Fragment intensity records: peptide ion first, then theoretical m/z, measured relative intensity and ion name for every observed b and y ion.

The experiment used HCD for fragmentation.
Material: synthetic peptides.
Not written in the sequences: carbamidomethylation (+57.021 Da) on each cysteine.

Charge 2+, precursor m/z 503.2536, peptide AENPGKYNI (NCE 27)
132.102 : 8 "y1"
201.087 : 62 "b2"
246.145 : 3 "y2"
315.130 : 21 "b3"
346.192 : 26 "y6 2+"
403.214 : 21 "y7 2+"
409.208 : 3 "y3"
412.183 : 1 "b4"
437.706 : 1 "b8 2+"
467.735 : 1 "y8 2+"
469.204 : 1 "b5"
537.303 : 3 "y4"
594.325 : 13 "y5"
597.299 : 1 "b6"
691.377 : 100 "y6"
760.362 : 4 "b7"
805.420 : 31 "y7"
874.405 : 8 "b8"
934.463 : 1 "y8"

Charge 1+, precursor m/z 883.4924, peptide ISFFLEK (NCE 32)
276.155 : 100 "y2"
348.192 : 18 "b3"
389.239 : 28 "y3"
495.260 : 62 "b4"
608.344 : 14 "b5"

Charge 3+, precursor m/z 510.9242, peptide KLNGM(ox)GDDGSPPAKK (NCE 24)
147.113 : 6 "y1"
222.152 : 1 "y4 2+"
242.186 : 5 "b2"
270.679 : 70 "y5 2+"
275.208 : 1 "y2"
280.647 : 2 "b5 2+"
309.157 : 1 "b6 2+"
314.195 : 9 "y6 2+"
342.706 : 17 "y7 2+"
346.245 : 1 "y3"
356.229 : 5 "b3"
366.671 : 3 "b7 2+"
400.219 : 21 "y8 2+"
413.251 : 2 "b4"
424.184 : 7 "b8 2+"
443.298 : 22 "y4"
452.695 : 11 "b9 2+"
457.733 : 2 "y9 2+"
486.243 : 3 "y10 2+"
496.211 : 16 "b10 2+"
540.350 : 100 "y5"
544.737 : 1 "b11 2+"
559.761 : 1 "y11 2+"
560.286 : 5 "b5"
588.272 : 4 "y12 2+"
593.264 : 1 "b12 2+"
617.308 : 3 "b6"
627.382 : 9 "y6"
628.782 : 1 "b13 2+"
645.293 : 15 "y13 2+"
684.404 : 13 "y7"
692.830 : 5 "b14 2+"
701.835 : 23 "y14 2+"
732.334 : 14 "b7"
799.431 : 10 "y8"
847.361 : 14 "b8"
904.383 : 18 "b9"
914.458 : 1 "y9"
971.479 : 1 "y10"
991.415 : 25 "b10"
1256.558 : 1 "b13"

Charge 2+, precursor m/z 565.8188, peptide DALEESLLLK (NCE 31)
147.113 : 12 "y1"
187.071 : 58 "b2"
260.197 : 16 "y2"
300.155 : 19 "b3"
373.281 : 13 "y3"
416.245 : 1 "y7 2+"
429.198 : 4 "b4"
472.787 : 10 "y8 2+"
486.365 : 5 "y4"
508.305 : 1 "y9 2+"
558.241 : 1 "b5"
573.397 : 22 "y5"
645.273 : 1 "b6"
702.440 : 66 "y6"
758.357 : 1 "b7"
831.482 : 100 "y7"
871.441 : 1 "b8"
944.566 : 33 "y8"
1015.603 : 1 "y9"

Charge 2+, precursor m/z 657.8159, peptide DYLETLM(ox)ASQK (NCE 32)
147.113 : 8 "y1"
275.171 : 6 "y2"
279.098 : 100 "b2"
362.203 : 15 "y3"
392.182 : 19 "b3"
397.707 : 2 "y7 2+"
433.241 : 18 "y4"
518.771 : 2 "y9 2+"
521.224 : 4 "b4"
580.276 : 25 "y5"
622.272 : 2 "b5"
693.360 : 21 "y6"
794.408 : 56 "y7"
923.450 : 61 "y8"
1036.534 : 27 "y9"

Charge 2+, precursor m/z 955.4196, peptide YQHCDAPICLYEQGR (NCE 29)
175.119 : 2 "y1"
292.129 : 3 "b2"
360.199 : 6 "y3"
429.188 : 20 "b3"
489.242 : 5 "y4"
589.219 : 3 "b4"
652.305 : 7 "y5"
704.246 : 10 "b5"
765.389 : 2 "y6"
775.283 : 20 "b6"
809.859 : 100 "y13 2+"
925.420 : 13 "y7"
985.420 : 3 "b8"
1135.556 : 50 "y9"
1206.594 : 25 "y10"
1321.620 : 19 "y11"
1481.651 : 26 "y12"
1618.710 : 7 "y13"

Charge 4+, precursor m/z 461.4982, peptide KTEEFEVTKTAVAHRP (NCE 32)
116.071 : 7 "y1"
205.119 : 27 "y3 2+"
230.150 : 40 "b2"
240.638 : 20 "y4 2+"
272.172 : 23 "y2"
290.172 : 10 "y5 2+"
325.690 : 5 "y6 2+"
327.526 : 9 "y9 3+"
359.193 : 7 "b3"
360.549 : 13 "y10 3+"
376.214 : 18 "y7 2+"
382.677 : 2 "b6 2+"
403.563 : 1 "y11 3+"
409.231 : 69 "y3"
440.262 : 37 "y8 2+"
452.586 : 5 "y12 3+"
480.268 : 100 "y4"
488.235 : 32 "b4"
490.785 : 65 "y9 2+"
540.320 : 40 "y10 2+"
546.782 : 2 "b9 2+"
572.297 : 2 "y15 3+"
579.336 : 37 "y5"
597.306 : 6 "b10 2+"
604.841 : 29 "y11 2+"
632.825 : 11 "b11 2+"
635.304 : 29 "b5"
650.373 : 41 "y6"
678.375 : 20 "y12 2+"
682.359 : 2 "b12 2+"
742.896 : 28 "y13 2+"
751.421 : 73 "y7"
764.346 : 30 "b6"
807.418 : 7 "y14 2+"
863.415 : 8 "b7"
879.516 : 12 "y8"
964.462 : 5 "b8"
980.564 : 9 "y9"
1079.632 : 2 "y10"
1092.557 : 1 "b9"

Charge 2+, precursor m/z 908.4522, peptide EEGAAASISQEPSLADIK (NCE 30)
147.113 : 20 "y1"
259.092 : 12 "b2"
260.197 : 19 "y2"
316.114 : 21 "b3"
375.224 : 18 "y3"
387.151 : 15 "b4"
446.261 : 26 "y4"
458.188 : 20 "b5"
529.225 : 16 "b6"
616.257 : 7 "b7"
743.430 : 97 "y7"
872.472 : 30 "y8"
1000.531 : 16 "y9"
1087.563 : 100 "y10"
1200.647 : 30 "y11"
1287.679 : 58 "y12"
1358.716 : 39 "y13"
1429.753 : 15 "y14"

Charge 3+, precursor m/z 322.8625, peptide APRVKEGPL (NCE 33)
132.102 : 20 "y1"
169.097 : 4 "b2"
229.155 : 93 "y2"
276.684 : 6 "b5 2+"
286.176 : 17 "y3"
325.198 : 39 "b3"
341.206 : 4 "b6 2+"
369.716 : 85 "b7 2+"
399.745 : 7 "y7 2+"
424.267 : 14 "b4"
448.272 : 100 "y8 2+"
543.314 : 7 "y5"
552.362 : 20 "b5"
642.382 : 6 "y6"
681.404 : 5 "b6"
738.426 : 10 "b7"
798.483 : 4 "y7"

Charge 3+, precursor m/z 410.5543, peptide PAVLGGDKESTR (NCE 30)
169.097 : 48 "b2"
175.119 : 14 "y1"
268.166 : 21 "b3"
276.167 : 3 "y2"
310.672 : 9 "y5 2+"
363.199 : 28 "y3"
368.185 : 4 "y6 2+"
381.250 : 4 "b4"
396.696 : 8 "y7 2+"
425.207 : 58 "y8 2+"
481.749 : 100 "y9 2+"
492.241 : 42 "y4"
531.283 : 51 "y10 2+"
566.801 : 62 "y11 2+"
610.320 : 21 "b7"
620.336 : 14 "y5"
735.363 : 4 "y6"
792.385 : 8 "y7"
849.406 : 47 "y8"
962.490 : 20 "y9"

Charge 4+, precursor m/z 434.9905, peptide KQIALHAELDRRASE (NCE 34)
148.060 : 12 "y1"
235.092 : 2 "y2"
257.161 : 3 "b2"
309.670 : 47 "y5 2+"
346.216 : 4 "b6 2+"
367.183 : 5 "y6 2+"
370.245 : 5 "b3"
381.735 : 1 "b7 2+"
395.199 : 47 "y10 3+"
423.725 : 18 "y7 2+"
432.893 : 7 "y11 3+"
441.282 : 8 "b4"
456.572 : 11 "y12 3+"
462.231 : 3 "y4"
488.246 : 22 "y8 2+"
494.267 : 7 "y13 3+"
523.765 : 100 "y9 2+"
536.953 : 6 "y14 3+"
554.366 : 11 "b5"
592.294 : 76 "y10 2+"
618.332 : 9 "y5"
648.836 : 27 "y11 2+"
684.355 : 62 "y12 2+"
740.897 : 8 "y13 2+"

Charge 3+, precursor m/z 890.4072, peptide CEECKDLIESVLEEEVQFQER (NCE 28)
175.119 : 36 "y1"
304.162 : 27 "y2"
432.220 : 34 "y3"
524.726 : 19 "b8 2+"
579.289 : 96 "y4"
589.247 : 20 "b9 2+"
632.763 : 35 "b10 2+"
682.297 : 17 "b11 2+"
707.347 : 79 "y5"
738.839 : 14 "b12 2+"
806.416 : 50 "y6"
935.458 : 54 "y7"
1048.444 : 32 "b8"
1064.501 : 91 "y8"
1177.486 : 15 "b9"
1193.543 : 100 "y9"
1264.518 : 11 "b10"
1306.627 : 59 "y10"